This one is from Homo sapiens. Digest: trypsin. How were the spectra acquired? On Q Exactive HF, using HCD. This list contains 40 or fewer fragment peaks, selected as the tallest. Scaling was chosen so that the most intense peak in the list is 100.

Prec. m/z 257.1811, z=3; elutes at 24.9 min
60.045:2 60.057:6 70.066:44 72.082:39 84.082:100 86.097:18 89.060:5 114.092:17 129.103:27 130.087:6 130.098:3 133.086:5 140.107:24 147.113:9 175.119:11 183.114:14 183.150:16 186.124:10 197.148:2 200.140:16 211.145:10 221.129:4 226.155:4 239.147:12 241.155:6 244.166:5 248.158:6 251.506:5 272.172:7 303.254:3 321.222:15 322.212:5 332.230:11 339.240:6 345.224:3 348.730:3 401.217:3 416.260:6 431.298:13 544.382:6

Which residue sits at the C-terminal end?
Lysine (K)

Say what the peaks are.
P immonium (70.066); V immonium (72.082); K-NH3 immonium (84.082); L/I immonium (86.097); y_1-H2O (129.103); y_1-NH3 (130.087); y_1 (147.113); b_4-NH3^2 (211.145); b_2 (226.155); precursor-NH3^3 (251.506); y_6^2 (321.222); b_3-NH3 (322.212); y_3 (332.230); b_3 (339.240); y_4 (431.298); y_5 (544.382)

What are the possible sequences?
KPLVGKK [98%]

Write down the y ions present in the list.
y1, y3, y4, y5 and y6.

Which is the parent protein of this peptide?
Large ribosomal subunit protein uL4 (RPL4, P36578), residues 394 to 400.

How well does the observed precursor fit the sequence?
The m/z calculates to 257.1813, so the error is -0.9 ppm.

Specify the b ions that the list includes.
b2 and b3.